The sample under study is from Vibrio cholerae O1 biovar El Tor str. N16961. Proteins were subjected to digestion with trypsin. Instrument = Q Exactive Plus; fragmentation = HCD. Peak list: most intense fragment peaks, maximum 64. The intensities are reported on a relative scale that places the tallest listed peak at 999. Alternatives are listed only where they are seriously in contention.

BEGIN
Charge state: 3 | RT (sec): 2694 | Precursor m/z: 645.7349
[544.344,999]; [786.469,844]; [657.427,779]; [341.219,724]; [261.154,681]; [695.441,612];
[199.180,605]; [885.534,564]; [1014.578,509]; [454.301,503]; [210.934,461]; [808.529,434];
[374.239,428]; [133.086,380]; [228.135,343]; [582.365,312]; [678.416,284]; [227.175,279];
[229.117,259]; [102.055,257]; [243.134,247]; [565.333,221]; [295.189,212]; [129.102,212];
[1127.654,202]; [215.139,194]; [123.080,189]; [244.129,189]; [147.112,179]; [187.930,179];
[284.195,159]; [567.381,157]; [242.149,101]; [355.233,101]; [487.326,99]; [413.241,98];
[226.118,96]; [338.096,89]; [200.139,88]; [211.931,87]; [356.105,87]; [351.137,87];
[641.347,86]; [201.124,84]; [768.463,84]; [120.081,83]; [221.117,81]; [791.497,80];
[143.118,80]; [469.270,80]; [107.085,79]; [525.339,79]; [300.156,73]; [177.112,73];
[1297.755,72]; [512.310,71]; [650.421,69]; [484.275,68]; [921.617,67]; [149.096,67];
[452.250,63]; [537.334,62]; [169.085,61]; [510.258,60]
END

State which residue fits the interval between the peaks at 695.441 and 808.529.
That is a gap of 113.088, so it matches leucine or isoleucine (L/I) (residue mass 113.084).

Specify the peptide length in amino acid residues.
A total of 18 residues.

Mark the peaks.
y5+ at 544.344; y7+ at 786.469; y6+ at 657.427; b3+ at 341.219; y2+ at 261.154; b7+ at 695.441; a2+ at 199.180; y8+ at 885.534; y9+ at 1014.578; b4+ at 454.301; b8+ at 808.529; y3+ at 374.239; internal IN at 228.135; b7-NH3+ at 678.416; b2+ at 227.175; internal EV at 229.117; imm. E at 102.055; internal LE at 243.134; y1-H2O+ at 129.102; y10+ at 1127.654; internal LE-CO at 215.139; y2-NH3+ at 244.129; y1+ at 147.112; internal GIL at 284.195; b5+ at 567.381; internal IAG at 242.149; internal LIAG at 355.233; y4+ at 487.326; internal GILE at 413.241; internal IN-CO at 200.139; internal EV-CO at 201.124; y7-H2O+ at 768.463; b8-NH3+ at 791.497; internal EIG at 300.156; y12+ at 1297.755; b9+ at 921.617

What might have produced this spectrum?
1. IINLIAGILEVEIGIINK: almost certain

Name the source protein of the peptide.
Acyl carrier protein, putative (VC_0248, Q9KVA1), residues 11 to 28.

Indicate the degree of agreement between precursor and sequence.
Expected m/z 645.7345; deviation +0.7 ppm.

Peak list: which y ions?
y1, y2, y3, y4, y5, y6, y7, y8, y9, y10 and y12.

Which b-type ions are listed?
b2, b3, b4, b5, b7, b8 and b9.